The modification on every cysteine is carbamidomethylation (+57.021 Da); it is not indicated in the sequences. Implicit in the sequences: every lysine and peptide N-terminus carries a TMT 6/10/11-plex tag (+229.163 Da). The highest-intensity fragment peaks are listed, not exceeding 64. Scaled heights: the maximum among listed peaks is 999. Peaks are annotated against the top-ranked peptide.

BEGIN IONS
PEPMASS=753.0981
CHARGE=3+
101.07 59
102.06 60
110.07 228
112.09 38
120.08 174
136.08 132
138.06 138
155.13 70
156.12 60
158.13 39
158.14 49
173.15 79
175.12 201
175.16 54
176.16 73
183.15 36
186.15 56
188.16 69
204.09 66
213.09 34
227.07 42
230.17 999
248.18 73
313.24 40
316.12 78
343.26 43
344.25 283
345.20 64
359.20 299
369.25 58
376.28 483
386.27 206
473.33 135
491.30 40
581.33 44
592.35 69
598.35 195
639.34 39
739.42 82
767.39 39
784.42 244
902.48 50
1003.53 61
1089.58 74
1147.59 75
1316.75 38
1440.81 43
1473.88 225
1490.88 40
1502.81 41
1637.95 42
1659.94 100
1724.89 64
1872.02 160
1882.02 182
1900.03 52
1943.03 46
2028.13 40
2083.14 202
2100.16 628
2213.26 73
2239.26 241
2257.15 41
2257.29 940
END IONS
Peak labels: y1 +K at 376.28; y2 +D at 491.30; y3 +T at 592.35; y4 +F at 739.42; y5 +Y at 902.48; y6 +T at 1003.53; y8 +LK at 1473.88; y10 +AD at 1659.94; y12 +PD at 1872.02; b1 +R at 386.27; b3 +PD at 598.35; b5 +AD at 784.42; b12 at 1882.02; b3-NH3 at 581.33; b5-NH3 at 767.39; precursor at 2257.29; immonium R-NH3 at 112.09; immonium F at 120.08; immonium Y at 136.08; tag ion at 230.17
Proposed peptide: RPDADLKTYFTDK (99%)
Molecular formula: C94[13C]12H168N21[15N]3O29 | Intensity explained: 51% | Backbone bonds with an ion: 9 of 12 | Source protein: Calnexin (CANX, P27824) | Species: Homo sapiens | Measured neutral mass: 2256.272 Da

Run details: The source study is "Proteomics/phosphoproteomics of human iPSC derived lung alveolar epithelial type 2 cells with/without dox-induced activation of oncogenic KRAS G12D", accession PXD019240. The specimen is from Homo sapiens. Experimental condition: strain: iPSC line with NKX2-1 GFP and SFTPC tdTomato reporters; material: iPSC-derived alveolar epithelial type 2 cells; genotype: doxycycline-inducible KRAS G12D in AAVS1; extract: whole proteome; tmt mix: doxycycline vs vehicle. Proteins were digested with trypsin. The instrument used was Q Exactive HF-X. Charge deconvolution was applied to those fragments whose charge was readable.